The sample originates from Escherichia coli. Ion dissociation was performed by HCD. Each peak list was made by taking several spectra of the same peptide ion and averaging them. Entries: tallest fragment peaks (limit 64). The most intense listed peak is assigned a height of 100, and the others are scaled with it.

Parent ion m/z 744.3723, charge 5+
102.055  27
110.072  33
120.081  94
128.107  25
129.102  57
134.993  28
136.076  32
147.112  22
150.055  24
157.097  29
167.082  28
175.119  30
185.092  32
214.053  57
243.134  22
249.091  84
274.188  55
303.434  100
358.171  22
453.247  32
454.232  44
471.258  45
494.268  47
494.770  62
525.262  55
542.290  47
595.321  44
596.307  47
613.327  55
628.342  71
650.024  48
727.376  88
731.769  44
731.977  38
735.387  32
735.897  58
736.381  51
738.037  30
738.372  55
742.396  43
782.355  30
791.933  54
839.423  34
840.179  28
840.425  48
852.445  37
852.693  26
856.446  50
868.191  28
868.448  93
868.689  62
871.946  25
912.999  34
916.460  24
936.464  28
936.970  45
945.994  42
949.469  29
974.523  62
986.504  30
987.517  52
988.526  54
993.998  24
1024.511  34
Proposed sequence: TM[+15.9949]LFNIHTLDWDDKM[+15.9949]LEVLDIPREM[+15.9949]LPEVR
How sure: 0.90
Modifications: oxidation on M2, oxidation on M15 and oxidation on M25; Calculated monoisotopic mass: 3716.8252 Da; Share of listed intensity explained: 26%; Cleavages seen: 11 of 29; Organism: Escherichia coli
Matched peaks: 102.055 = imm. E, 110.072 = imm. H, 120.081 = imm. F, 175.119 = y1, 185.092 = b2-64, 249.091 = b2, 274.188 = y2, 628.342 = y10^2, 736.381 = b6, 742.396 = y12^2, 791.933 = y13^2, 839.423 = y20^3, 856.446 = y14^2, 912.999 = y15^2, 986.504 = y16^2